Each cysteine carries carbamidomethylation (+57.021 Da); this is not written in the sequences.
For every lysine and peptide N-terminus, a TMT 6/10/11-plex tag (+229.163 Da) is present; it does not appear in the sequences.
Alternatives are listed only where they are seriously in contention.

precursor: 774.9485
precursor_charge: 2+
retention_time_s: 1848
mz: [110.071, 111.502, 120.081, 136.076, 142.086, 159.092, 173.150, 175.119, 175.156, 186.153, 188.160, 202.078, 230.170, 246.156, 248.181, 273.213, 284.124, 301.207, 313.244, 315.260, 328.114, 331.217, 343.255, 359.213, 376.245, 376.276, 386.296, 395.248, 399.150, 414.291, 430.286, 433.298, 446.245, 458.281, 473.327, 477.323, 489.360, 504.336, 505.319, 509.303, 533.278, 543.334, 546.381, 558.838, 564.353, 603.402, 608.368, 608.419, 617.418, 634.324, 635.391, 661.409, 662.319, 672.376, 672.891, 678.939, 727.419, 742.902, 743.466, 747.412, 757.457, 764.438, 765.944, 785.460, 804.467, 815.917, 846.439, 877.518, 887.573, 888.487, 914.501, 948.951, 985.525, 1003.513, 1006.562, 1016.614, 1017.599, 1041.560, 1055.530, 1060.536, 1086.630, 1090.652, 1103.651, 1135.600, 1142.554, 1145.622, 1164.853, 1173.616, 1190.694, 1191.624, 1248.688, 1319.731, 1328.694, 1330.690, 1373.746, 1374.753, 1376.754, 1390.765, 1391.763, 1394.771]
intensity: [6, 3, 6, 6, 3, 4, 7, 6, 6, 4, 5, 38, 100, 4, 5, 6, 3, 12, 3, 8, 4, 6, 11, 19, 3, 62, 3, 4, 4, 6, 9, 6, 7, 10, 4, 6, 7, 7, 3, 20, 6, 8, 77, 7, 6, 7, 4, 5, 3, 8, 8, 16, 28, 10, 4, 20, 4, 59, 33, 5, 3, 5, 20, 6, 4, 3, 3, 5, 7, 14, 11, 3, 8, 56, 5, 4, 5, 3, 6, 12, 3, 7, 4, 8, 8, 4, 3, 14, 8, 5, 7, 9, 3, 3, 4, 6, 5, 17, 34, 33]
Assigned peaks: whole tag = 230.170, a1 = 273.213, b1 = 301.207, y1 = 376.276, a2 = 386.296, b2 = 414.291, y2 = 477.323, b3 = 543.334, y3 = 564.353, y4 = 635.391, b4 = 672.376, y5-17 = 747.412, y5 = 764.438, p-18(2+) = 765.944, b5 = 785.460, y6 = 877.518, b6 = 914.501, y7 = 1006.562, y8 = 1135.600, a9 = 1145.622, b9 = 1173.616, y9 = 1248.688
Leading candidate: AIEELEASTK
Estimated confidence: 99%
Other contenders: none in contention
PTMs: only the fixed ones
Molecular formula: C62[13C]8H119N13[15N]2O23
Cleavages seen: 9 of 9
Neutral mass: 1547.882 Da
Termini: one end was not made by the enzyme

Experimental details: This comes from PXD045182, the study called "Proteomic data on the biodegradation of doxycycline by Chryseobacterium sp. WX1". The analysed material came from Chryseobacterium sp. P567. Sample details: strain: WX1; material: cells; time: 24 h; medium: doxycycline degradation medium. Proteins were subjected to digestion with trypsin. The mass spectrometer used was Orbitrap Exploris 480, with HCD as the fragmentation method.